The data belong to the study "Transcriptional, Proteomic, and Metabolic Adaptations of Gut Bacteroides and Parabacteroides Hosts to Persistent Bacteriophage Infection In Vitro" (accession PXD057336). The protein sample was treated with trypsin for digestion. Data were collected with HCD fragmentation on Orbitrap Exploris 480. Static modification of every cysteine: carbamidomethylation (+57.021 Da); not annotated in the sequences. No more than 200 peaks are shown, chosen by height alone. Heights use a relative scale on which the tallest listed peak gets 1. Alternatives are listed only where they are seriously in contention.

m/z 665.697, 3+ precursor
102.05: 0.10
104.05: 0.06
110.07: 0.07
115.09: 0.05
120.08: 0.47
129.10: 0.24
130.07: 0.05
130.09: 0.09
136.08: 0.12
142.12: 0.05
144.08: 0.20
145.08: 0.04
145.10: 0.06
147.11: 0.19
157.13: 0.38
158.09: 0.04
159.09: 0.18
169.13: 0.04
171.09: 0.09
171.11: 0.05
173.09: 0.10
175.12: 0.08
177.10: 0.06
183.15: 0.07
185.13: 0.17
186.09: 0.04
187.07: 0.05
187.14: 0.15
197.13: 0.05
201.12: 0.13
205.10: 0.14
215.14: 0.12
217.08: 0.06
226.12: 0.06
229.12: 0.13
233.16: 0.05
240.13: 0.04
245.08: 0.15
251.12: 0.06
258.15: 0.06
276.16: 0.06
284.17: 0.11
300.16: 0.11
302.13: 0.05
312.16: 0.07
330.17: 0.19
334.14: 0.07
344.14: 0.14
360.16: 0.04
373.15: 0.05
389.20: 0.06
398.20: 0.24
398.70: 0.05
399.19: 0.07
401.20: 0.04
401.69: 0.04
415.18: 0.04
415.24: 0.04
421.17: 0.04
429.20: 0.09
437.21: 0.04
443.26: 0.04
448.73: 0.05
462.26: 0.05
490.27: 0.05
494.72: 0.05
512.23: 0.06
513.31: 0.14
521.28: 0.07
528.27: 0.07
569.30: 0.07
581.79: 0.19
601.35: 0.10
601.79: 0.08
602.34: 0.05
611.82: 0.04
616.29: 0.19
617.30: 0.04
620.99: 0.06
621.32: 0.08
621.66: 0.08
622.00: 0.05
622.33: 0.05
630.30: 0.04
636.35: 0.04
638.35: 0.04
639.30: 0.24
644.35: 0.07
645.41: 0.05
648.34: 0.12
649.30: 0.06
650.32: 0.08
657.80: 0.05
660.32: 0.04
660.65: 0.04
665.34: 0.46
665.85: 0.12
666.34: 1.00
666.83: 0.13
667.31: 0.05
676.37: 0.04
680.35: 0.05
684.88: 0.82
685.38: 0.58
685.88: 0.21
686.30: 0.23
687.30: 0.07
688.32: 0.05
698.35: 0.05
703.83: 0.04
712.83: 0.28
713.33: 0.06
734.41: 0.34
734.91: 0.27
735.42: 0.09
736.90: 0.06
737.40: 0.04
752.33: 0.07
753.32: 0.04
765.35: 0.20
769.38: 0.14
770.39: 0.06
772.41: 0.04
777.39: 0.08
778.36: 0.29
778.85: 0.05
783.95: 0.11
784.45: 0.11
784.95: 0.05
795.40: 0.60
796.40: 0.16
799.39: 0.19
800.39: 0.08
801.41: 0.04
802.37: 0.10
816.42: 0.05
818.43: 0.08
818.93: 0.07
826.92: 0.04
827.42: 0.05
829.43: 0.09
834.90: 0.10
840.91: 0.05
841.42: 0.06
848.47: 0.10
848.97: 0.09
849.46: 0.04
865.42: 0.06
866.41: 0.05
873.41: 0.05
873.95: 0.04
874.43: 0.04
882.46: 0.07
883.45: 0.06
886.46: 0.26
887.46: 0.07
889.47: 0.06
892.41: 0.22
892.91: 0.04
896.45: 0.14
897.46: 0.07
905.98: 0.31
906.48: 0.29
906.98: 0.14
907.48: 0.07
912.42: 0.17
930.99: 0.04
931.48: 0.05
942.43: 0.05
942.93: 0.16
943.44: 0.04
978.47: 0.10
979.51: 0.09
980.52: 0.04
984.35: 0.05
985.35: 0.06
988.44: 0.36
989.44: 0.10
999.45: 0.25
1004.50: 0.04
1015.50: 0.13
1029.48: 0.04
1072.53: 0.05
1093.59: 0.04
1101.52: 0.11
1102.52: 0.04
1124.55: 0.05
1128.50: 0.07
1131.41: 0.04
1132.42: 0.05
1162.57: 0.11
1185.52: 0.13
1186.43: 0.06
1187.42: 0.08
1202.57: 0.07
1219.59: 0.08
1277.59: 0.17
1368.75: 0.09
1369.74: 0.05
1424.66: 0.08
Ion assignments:
- y_1+ +K, 147.11
- y_2+ +E, 276.16
- y_4+ +SV, 462.26
- y_11++, 636.35
- y_12+ +P, 1368.75
- y_12++, 684.88
- y_13++ +V, 734.41
- y_14++ +V, 783.95
- y_15++ +E, 848.47
- y_16++ +D, 905.98
- b_2+ +AL, 185.13
- b_3+ +D, 300.16
- b_4+ +E, 429.20
- b_5+ +V, 528.27
- y_1-H2O+, 129.10
- y_1-NH3+, 130.09
- y_2-H2O+, 258.15
- y_6-H2O+, 644.35
- y_12-NH3++, 676.37
- a_2+, 157.13
- a_4+, 401.20
- internal DEV, 344.14
- imm(E), 102.05
- y_12++ isotope, 685.38
- y_12++ 2nd isotope, 685.88
- y_13++ isotope, 734.91
- y_13++ 2nd isotope, 735.42
- y_14++ isotope, 784.45
- y_14++ 2nd isotope, 784.95
- y_15++ isotope, 848.97
- y_15++ 2nd isotope, 849.46
- y_16++ isotope, 906.48
- y_16++ 2nd isotope, 906.98
- y_16++ 3rd isotope, 907.48
- y_12+ isotope, 1369.74
Peptide: ALDEVVPPNRIESISVEK
Probability correct: 90%
Other possibilities: none close
Modifications: none
Elemental formula: C87H147N23O30
Share of listed intensity explained: 26%
Bonds covered: 9 of 17
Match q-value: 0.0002
Likely interfering peptide: ITDIMFDGTDEDLRQTK, 3+, precursor 666.66. Ions: b_2+ 215.14, b_3+ 330.17, y_7+ 889.47, y_8+ 1004.50, y_10+ 1162.57, y_11+ 1277.59, y_12+ 1424.66